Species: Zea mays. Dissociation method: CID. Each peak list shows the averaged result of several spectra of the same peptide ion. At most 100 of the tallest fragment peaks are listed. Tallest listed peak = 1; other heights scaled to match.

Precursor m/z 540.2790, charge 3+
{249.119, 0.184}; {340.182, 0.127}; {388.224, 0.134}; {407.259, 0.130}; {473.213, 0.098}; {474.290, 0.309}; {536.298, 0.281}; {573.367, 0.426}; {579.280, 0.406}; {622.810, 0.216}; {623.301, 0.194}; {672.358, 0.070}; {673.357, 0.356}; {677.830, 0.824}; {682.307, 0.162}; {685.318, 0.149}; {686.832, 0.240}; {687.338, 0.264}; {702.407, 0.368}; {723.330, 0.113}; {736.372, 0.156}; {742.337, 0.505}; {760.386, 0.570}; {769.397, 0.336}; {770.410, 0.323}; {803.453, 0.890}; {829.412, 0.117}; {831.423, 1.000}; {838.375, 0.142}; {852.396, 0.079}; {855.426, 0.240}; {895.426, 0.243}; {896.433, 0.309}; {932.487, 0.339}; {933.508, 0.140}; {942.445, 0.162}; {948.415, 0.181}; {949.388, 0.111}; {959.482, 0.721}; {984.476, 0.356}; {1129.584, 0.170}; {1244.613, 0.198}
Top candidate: FVQDGIQASHEFLK 99%
Modified residues: none
Chemical formula: C74H111N19O22
Theoretical neutral mass: 1617.8151 Da
Intensity explained: 44%
Residues the ladder does not order: G5-I6, F12-K14
Ion assignments:
ion	m/z
y_3	407.26
y_4	536.30
y_11^2	622.81
y_11^2+i	623.30
y_5	673.36
y_12-18^2	677.83
y_12^2	686.83
y_12^2+i	687.34
y_13^2	736.37
y_6	760.39
y_7	831.42
y_8-17	942.45
y_8	959.48
y_10	1129.58
y_11	1244.61